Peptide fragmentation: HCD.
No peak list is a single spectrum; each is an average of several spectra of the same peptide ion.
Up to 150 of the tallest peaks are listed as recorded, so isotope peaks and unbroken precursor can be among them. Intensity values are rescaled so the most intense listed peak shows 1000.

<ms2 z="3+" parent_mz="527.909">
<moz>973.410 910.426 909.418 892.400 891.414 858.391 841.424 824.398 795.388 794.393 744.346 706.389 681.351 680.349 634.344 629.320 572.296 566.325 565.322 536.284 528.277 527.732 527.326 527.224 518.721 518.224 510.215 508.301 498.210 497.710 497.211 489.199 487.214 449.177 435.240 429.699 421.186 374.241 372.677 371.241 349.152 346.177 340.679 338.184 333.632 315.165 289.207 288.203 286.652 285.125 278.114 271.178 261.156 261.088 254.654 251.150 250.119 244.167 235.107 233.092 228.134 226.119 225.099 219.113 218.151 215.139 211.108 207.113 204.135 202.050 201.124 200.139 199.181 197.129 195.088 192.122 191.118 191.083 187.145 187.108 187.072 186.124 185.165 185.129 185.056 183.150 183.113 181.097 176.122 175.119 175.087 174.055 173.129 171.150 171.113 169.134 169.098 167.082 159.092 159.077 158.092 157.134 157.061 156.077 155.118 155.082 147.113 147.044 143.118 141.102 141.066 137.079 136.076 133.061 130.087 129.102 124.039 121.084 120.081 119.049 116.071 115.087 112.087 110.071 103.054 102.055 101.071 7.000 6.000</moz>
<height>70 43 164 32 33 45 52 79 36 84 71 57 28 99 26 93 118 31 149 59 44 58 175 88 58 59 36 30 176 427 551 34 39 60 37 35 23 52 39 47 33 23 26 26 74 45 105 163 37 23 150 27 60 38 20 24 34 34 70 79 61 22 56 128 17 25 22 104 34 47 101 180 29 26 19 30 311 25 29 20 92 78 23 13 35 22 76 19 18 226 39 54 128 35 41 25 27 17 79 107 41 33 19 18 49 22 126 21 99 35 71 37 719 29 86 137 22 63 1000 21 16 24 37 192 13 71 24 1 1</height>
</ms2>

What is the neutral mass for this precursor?
Take the m/z, subtract 1.00728, multiply what remains by 3, and you get 1580.705 Da.

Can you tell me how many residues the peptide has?
It contains 13 residues.

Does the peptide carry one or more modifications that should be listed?
Yes (deamidation on N6, deamidation on N8 and oxidation on M11).

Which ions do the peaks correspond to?
y1+ +R 175.12; y2+ +L 288.20; y3+ +M[+15.9949] 435.24; y4+ +H 572.30; y4++ 286.65; y5+ +G 629.32; y5++ 315.17; y6+ +N[+0.9840] 744.35; y6++ 372.68; y7+ +N 858.39; y7++ 429.70; y8+ +N[+0.9840] 973.41; y8++ 487.21; b2+ +FA 219.11; y1-NH3+ 158.09; y2-NH3+ 271.18; y3-CH4SO+ 371.24; y4-CH4SO+ 508.30; y4-CH4SO++ 254.65; y5-CH4SO+ 565.32; y6-CH4SO+ 680.35; y6-CH4SO++ 340.68; y7-CH4SO+ 794.39; y7-NH3++ 421.19; y8-CH4SO+ 909.42; a2+ 191.12; int. GH 195.09; int. NI-CO 200.14; int. AY-CO 207.11; int. NI 228.13; int. AY 235.11; int. YN-CO 250.12; int. YN 278.11; int. AYN 349.15; H immonium 110.07; R-NH3 immonium 112.09; F immonium 120.08; Y immonium 136.08; F immonium M+1 121.08; Y immonium M+1 137.08; y1+ M+1 176.12; a2+ M+1 192.12; y5-CH4SO+ M+1 566.33; y6-CH4SO+ M+1 681.35; y7-CH4SO+ M+1 795.39; y8-CH4SO+ M+1 910.43

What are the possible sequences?
FAYNIN[+0.9840]NN[+0.9840]GHM[+15.9949]LR
Reliability: high

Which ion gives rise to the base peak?
m/z 120.081 = F immonium; the immonium ion of phenylalanine.

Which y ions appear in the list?
y1, y2, y3, y4, y5, y6, y7 and y8.